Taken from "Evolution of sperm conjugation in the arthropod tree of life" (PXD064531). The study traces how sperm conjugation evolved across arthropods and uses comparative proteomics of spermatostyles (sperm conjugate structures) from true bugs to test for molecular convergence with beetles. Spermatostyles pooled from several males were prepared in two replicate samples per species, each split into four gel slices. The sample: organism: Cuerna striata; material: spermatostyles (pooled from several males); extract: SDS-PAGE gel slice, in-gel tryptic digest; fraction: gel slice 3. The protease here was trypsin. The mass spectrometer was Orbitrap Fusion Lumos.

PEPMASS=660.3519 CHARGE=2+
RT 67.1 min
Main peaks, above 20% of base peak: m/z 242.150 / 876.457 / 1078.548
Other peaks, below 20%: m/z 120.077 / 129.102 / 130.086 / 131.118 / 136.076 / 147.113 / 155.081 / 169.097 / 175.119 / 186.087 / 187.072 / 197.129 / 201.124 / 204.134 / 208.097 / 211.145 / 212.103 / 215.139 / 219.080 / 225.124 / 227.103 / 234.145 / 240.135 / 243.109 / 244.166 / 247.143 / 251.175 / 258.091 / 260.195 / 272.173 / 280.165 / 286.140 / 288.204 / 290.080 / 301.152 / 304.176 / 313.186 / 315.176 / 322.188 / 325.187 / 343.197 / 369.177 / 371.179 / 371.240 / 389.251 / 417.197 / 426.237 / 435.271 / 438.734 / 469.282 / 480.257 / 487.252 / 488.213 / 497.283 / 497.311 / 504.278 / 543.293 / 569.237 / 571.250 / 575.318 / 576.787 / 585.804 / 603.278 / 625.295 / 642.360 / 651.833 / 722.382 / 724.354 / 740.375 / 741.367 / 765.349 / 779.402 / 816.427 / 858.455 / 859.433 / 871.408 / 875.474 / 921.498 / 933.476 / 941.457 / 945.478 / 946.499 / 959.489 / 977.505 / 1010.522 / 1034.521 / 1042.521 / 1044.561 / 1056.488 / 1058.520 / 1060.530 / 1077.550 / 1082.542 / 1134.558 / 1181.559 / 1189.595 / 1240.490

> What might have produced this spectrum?
IQTTPGFAN[Deamidated]TLR
Confidence in the match: 99%
Runners-up: none

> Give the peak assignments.
155.081 -> int(PG) | 175.119 -> y1 | 187.072 -> int(AN[Deamidated]) | 197.129 -> int(TL-H2O) | 215.139 -> int(TL) | 225.124 -> b2-NH3 | 242.150 -> b2 | 288.204 -> y2 | 325.187 -> b3-H2O | 343.197 -> b3 | 371.240 -> y3-H2O | 389.251 -> y3 | 426.237 -> b4-H2O | 438.734 -> y8++ | 480.257 -> y9-H2O++ | 487.252 -> y4-NH3 | 488.213 -> int(PGFAN[Deamidated]) | 504.278 -> y4 | 575.318 -> y5 | 651.833 -> precursor-NH3++ | 722.382 -> y6 | 779.402 -> y7 | 816.427 -> b8 | 858.455 -> y8-H2O | 859.433 -> y8-NH3 | 876.457 -> y8 | 959.489 -> y9-H2O | 977.505 -> y9 | 1060.530 -> y10-H2O | 1078.548 -> y10 | 1189.595 -> y11-NH3

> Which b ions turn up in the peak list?
b2, b3 and b8.